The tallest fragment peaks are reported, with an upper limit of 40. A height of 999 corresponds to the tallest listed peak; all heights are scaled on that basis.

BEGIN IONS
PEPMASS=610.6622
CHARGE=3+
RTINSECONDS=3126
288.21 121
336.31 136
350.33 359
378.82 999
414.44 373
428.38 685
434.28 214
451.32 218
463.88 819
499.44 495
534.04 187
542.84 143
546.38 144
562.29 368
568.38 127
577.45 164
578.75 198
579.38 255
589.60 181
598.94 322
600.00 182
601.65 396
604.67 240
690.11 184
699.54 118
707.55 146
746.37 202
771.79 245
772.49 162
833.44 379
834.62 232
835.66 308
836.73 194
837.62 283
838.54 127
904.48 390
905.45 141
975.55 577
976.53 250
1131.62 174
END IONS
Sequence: (tmtpro)-EQHGVAASSLEELR
Confidence in the match: 99%
Mods: a TMTpro tag on the N-terminus | Error: +2.4 ppm | Intensity explained: 67% | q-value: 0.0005 | Protein match: DNA fragmentation factor subunit alpha (Dffa, A0ABK0LL66) | Taxon: Rattus norvegicus | Residues whose order the peaks leave open: S9-L10, L13-R14
Fragment matches: 288.21 [y2], 350.33 [b3^2], 378.82 [b4^2], 428.38 [b5^2], 434.28 [b1], 463.88 [b6^2], 499.44 [b7^2], 542.84 [b8^2], 546.38 [y4], 562.29 [b2], 577.45 [b9-H2O^2], 604.67 [prec-H2O^3], 690.11 [y13-H2O^2], 707.55 [b11^2], 746.37 [y6], 771.79 [b12^2], 833.44 [y7], 834.62 [y7 isotope], 904.48 [y8], 905.45 [y8 isotope], 975.55 [y9], 976.53 [y9 isotope], 1131.62 [y11]

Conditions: Organism: Rattus norvegicus. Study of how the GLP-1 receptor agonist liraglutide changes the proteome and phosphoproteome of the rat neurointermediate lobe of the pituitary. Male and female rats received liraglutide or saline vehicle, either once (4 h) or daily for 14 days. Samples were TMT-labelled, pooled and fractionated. Sample conditions: material: neurointermediate lobe of pituitary; strain: Sprague Dawley; fraction: 12. Digestion was done with trypsin. Instrument: Orbitrap Fusion Lumos (fragmentation by CID). Fragment masses are of low resolution, good to about 0.5 m/z.